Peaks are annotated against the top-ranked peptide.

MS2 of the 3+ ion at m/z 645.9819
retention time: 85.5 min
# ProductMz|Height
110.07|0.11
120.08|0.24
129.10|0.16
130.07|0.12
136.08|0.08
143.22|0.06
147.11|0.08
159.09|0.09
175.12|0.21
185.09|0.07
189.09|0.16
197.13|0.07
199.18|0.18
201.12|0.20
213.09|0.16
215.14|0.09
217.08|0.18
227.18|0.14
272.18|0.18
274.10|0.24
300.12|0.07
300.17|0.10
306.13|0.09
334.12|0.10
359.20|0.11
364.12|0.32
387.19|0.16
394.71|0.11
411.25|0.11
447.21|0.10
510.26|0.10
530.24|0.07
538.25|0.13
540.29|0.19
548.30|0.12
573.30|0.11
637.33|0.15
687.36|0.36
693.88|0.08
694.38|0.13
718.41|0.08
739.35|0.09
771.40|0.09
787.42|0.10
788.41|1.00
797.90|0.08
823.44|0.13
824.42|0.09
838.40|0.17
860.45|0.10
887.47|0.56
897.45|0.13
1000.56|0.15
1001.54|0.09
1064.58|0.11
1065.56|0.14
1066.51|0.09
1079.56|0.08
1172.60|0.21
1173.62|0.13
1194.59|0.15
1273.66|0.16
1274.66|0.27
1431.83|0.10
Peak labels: 175.12 -> y1 +R | 411.25 -> y3 +HV | 540.29 -> y4 +E | 687.36 -> y5 +F | 788.41 -> y6 +T | 394.71 -> y6++ | 887.47 -> y7 +V | 1000.56 -> y8 +I | 1172.60 -> y10 +GD | 1273.66 -> y11 +T | 637.33 -> y11++ | 693.88 -> y12++ +L | 217.08 -> b2 +SE | 364.12 -> b3 +M[+15.9949] | 300.12 -> b3-CH4SO | 189.09 -> a2 | 197.13 -> internal LT-H2O | 201.12 -> internal VT | 215.14 -> internal LT | 272.18 -> internal WL-CO | 274.10 -> internal TGD | 300.17 -> internal WL | 306.13 -> internal M[+15.9949]W-CO | 334.12 -> internal M[+15.9949]W | 387.19 -> internal LTGD | 447.21 -> internal M[+15.9949]WL | 110.07 -> immonium H | 120.08 -> immonium F | 159.09 -> immonium W | 694.38 -> y12++ iso1
Assignment: SEM[+15.9949]WLTGDIVTFEHVR
Conf.: 99%
PTMs: oxidation on M3 | Molecular formula: C86H130N22O27S | Calculated mass: 1934.9196 Da | Mass error: +2.2 ppm | Cleavages seen: 12 of 15 | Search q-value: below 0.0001 | Residues the ladder does not order: S1-E2, G7-D8, H14-V15

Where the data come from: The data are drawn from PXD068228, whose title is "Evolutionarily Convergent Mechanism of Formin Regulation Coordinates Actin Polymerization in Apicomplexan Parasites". The specimen is from Toxoplasma gondii ME49. Conditions of this sample: strain: ME49; extract: in-gel tryptic digest. Cleavage enzyme: trypsin. Acquisition instrument: Orbitrap Eclipse.